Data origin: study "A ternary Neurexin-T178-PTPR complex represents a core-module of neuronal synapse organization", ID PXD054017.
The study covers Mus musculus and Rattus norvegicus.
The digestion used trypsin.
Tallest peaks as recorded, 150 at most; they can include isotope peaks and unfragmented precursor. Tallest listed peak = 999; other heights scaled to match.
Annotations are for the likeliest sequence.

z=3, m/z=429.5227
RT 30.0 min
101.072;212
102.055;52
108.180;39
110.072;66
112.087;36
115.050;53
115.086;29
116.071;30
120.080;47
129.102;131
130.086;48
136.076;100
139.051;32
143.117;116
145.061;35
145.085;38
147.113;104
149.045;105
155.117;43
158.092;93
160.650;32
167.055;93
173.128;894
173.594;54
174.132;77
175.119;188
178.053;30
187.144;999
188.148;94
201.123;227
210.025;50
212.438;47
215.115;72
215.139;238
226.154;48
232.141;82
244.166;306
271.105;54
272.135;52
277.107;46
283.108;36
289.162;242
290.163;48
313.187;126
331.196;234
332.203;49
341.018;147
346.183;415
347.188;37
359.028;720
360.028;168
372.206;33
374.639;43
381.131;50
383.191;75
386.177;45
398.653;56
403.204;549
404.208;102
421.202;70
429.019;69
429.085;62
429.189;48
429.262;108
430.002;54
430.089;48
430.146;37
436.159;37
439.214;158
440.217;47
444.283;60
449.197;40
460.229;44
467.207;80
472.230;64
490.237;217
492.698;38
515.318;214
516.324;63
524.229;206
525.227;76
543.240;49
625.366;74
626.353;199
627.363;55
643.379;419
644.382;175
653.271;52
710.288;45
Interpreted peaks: 175.12: y1 +R; 232.14: y2 +G; 289.16: y3 +G; 145.09: y3++; 346.18: y4 +G; 173.59: y4++; 403.20: y5 +G; 490.24: y6 +S; 201.12: b2 +SL; 467.21: b4 +LE(al); 524.23: b5 +G; 653.27: b6 +E; 710.29: b7 +G; 158.09: y1-NH3; 215.12: y2-NH3; 272.14: y3-NH3; 386.18: y5-NH3; 472.23: y6-H2O; 449.20: b4-H2O; 173.13: a2; 439.21: a4; 102.06: E immonium; 112.09: R-NH3 immonium; 174.13: a2 isotope; 290.16: y3 isotope; 347.19: y4 isotope; 404.21: y5 isotope; 440.22: a4 isotope
Best match: SLLEGEGSSGGGGR with an aluminium ion in place of three protons (+23.958 Da) (unlocalised) - 0.90
Protein: Keratin, type I cytoskeletal 10 (KRT10, P13645)
Residues: 451-464
Species: Homo sapiens
Observed mass: 1285.546 Da